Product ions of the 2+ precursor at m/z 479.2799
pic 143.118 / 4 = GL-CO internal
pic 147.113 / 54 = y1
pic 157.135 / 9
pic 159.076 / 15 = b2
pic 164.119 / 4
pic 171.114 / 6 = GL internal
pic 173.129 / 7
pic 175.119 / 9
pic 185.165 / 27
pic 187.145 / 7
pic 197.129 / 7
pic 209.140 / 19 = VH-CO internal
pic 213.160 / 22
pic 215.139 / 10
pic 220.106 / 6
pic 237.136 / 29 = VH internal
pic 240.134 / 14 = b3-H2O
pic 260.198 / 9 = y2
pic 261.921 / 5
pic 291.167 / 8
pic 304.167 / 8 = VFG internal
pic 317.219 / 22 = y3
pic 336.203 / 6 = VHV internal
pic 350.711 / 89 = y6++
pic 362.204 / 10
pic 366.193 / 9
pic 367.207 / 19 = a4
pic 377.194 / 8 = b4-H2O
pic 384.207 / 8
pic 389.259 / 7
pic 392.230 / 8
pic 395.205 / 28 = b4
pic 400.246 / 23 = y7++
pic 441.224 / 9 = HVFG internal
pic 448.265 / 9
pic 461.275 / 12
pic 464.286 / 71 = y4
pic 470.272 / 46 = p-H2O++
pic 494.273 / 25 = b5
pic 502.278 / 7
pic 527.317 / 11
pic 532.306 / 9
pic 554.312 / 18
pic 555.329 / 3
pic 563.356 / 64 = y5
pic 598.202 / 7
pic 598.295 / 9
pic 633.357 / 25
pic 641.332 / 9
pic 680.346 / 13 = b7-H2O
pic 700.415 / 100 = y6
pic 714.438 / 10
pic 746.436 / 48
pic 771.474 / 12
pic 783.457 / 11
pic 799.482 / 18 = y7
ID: GTVHVFGLK (very strong)
Modifications: none
Molecular formula: C45H72N12O11
Mass error: +0.9 ppm
Explained intensity: 66%
Bonds covered: 7 of 8
Order not fixed by the main ion series: G1-T2
Likely co-fragmented peptide: VLLTAVASGK, 2+, precursor 479.80. Ions: 213.160 [b2]; 291.167 [y3]; 362.204 [y4]; 461.275 [y5]; 532.306 [y6]; 633.357 [y7]

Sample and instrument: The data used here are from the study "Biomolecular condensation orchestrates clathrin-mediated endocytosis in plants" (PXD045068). The sample comes from Arabidopsis thaliana. Experimental condition: strain: PSB-D; material: cell suspension culture. Proteins were cut into peptides with trypsin. Acquired on Q Exactive.